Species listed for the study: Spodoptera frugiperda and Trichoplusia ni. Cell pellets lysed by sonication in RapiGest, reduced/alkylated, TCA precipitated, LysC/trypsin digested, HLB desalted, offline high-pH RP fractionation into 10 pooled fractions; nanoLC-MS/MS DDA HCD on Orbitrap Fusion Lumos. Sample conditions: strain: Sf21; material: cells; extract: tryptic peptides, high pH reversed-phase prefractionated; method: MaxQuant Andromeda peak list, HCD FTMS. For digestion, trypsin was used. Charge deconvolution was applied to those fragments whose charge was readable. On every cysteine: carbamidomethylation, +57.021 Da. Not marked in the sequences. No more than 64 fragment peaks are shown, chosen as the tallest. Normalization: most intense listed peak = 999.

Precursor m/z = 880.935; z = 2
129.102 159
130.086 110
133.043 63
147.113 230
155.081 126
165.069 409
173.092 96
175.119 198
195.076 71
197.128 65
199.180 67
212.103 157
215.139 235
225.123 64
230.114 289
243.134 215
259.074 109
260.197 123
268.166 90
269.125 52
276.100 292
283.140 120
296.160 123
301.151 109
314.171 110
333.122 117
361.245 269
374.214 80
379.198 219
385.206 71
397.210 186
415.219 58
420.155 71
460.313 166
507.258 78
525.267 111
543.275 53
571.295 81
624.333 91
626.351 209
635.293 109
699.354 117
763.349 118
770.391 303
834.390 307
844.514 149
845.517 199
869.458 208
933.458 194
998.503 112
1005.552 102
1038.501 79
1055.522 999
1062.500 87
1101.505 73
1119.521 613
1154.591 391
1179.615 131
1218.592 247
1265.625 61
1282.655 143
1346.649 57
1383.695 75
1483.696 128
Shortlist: {"ELATQVGEVAQNM(+15.99)AQR": "99%"}
Modifications: oxidation on M13
Molecular formula: C71H121N23O27S
Bonds covered: 12 of 15
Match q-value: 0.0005
Order taken from the database: E1-L2, N12-M13, A14-Q15
Peak assignments: 175.119 -> y1, 374.214 -> y3, 635.293 -> y5, 763.349 -> y6, 834.390 -> y7, 933.458 -> y8, 1062.500 -> y9, 1119.521 -> y10, 1218.592 -> y11, 1346.649 -> y12, 243.134 -> b2, 314.171 -> b3, 415.219 -> b4, 543.275 -> b5, 571.295 -> y5-CH4SO, 699.354 -> y6-CH4SO, 770.391 -> y7-CH4SO, 869.458 -> y8-CH4SO, 998.503 -> y9-CH4SO, 1055.522 -> y10-CH4SO, 1101.505 -> y10-H2O, 1154.591 -> y11-CH4SO, 1282.655 -> y12-CH4SO, 1383.695 -> y13-CH4SO, 225.123 -> b2-H2O, 296.160 -> b3-H2O, 397.210 -> b4-H2O, 525.267 -> b5-H2O, 624.333 -> b6-H2O, 215.139 -> a2, 283.140 -> int. ATQ-H2O, 301.151 -> int. ATQ, 333.122 -> int. NM(+15.99)A, 385.206 -> int. VGEV